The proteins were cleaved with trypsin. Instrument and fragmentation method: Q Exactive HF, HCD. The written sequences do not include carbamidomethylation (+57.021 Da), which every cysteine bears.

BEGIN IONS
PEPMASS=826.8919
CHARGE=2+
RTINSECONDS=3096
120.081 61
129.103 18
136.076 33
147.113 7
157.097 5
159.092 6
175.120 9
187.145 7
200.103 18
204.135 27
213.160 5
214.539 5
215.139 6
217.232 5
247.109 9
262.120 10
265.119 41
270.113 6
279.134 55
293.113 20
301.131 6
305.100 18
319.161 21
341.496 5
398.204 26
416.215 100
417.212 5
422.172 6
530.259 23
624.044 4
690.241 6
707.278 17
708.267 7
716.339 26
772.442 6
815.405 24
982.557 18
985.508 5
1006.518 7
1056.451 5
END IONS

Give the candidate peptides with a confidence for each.
EYFNNGIVWNPN[+0.9840]GK - very strong

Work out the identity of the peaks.
y4 (416.215), imm F (120.081), a2 (265.119), imm Y (136.076), y2 (204.135), y6 (716.339), y4-H2O (398.204), y7 (815.405), y5 (530.259), y3 (319.161), b2 (293.113), y1-H2O (129.103), b6-H2O (707.278), int(FN) (262.120), y1 (147.113), b6-NH3 (708.267), int(WN) (301.131), imm W (159.092), b3-H2O (422.172), y9 (985.508), int(IV) (213.160)

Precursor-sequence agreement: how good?
Error +3.7 ppm vs. calculated m/z 826.8888.

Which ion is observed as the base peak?
The ion observed at m/z 416.215 is y4. It represents the last 4 residues (PNGK), charge 1+.

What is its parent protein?
Adenylyl cyclase-associated protein (SMACR_01847, A0A8S9A8E0), residues 228 to 241.